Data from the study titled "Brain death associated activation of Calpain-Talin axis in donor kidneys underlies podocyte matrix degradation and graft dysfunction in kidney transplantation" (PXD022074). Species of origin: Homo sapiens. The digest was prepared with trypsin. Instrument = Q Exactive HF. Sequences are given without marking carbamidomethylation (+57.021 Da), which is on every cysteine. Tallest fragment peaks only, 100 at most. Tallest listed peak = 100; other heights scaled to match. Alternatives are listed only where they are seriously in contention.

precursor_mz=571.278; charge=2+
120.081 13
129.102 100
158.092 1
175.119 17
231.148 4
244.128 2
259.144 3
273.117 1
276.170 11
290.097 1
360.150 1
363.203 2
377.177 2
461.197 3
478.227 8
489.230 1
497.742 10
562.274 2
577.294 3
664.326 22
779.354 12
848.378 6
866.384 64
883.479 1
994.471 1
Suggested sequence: FKSDSVTSDR
How sure: confident
Could also be: none close
Monoisotopic mass: 1140.5411 Da; Share of listed intensity explained: 63%; Backbone bonds with an ion: 8 of 9; Protein match: Cubilin (CUBN, O60494); Protein positions: 3489-3498; Species: Homo sapiens; Observed mass: 1140.541 Da
Labelled peaks: y1 = 175.12 | y3 = 377.18 | y5 = 577.29 | y7 = 779.35 | y8 = 866.38 | y9 = 994.47 | y9^2 = 497.74 | b2 = 276.17 | b3 = 363.20 | b4 = 478.23 | b6 = 664.33 | y1-17 = 158.09 | y2-17 = 273.12 | y3-17 = 360.15 | y8-18 = 848.38 | y9-17^2 = 489.23 | b2-17 = 259.14 | b4-17 = 461.20 | precursor-18^2 = 562.27 | internal SDS = 290.10 | imm F = 120.08